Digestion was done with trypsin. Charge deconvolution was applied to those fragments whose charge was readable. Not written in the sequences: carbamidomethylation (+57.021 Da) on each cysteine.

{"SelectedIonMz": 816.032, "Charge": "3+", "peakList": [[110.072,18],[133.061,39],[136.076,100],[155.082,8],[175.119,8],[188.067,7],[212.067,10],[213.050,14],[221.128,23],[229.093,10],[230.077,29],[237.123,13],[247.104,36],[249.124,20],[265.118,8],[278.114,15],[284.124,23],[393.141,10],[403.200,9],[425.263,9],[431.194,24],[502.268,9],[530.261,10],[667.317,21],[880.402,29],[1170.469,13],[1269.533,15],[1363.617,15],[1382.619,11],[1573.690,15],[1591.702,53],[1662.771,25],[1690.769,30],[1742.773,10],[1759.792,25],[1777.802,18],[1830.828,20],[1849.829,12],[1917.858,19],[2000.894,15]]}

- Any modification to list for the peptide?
  The answer is no.

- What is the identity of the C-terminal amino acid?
  N, asparagine.

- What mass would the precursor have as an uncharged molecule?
  Computed: 2445.074 Da. Method: (m/z − 1.00728) × 3.

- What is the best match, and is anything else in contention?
  PGEFVHTNWTGHGGNVSASTYNN
Estimated probability: 99%

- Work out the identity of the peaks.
  110.072 immonium H, 133.061 y1, 136.076 immonium Y, 155.082 b2, 229.093 y2-H2O, 230.077 y2-NH3, 237.123 internal-TY-CO, 247.104 y2, 265.118 internal-TY, 278.114 internal-YN, 284.124 b3, 393.141 y3-NH3, 403.200 a4, 431.194 b4, 502.268 a5, 530.261 b5, 667.317 b6, 880.402 b17-H2O++, 1363.617 b12, 1573.690 b15-H2O, 1591.702 b15, 1662.771 a16, 1690.769 b16, 1759.792 b17-H2O, 1777.802 b17, 1830.828 b18-H2O, 1917.858 b19-H2O

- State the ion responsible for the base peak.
  m/z 136.076 represents immonium Y, namely the immonium ion of tyrosine.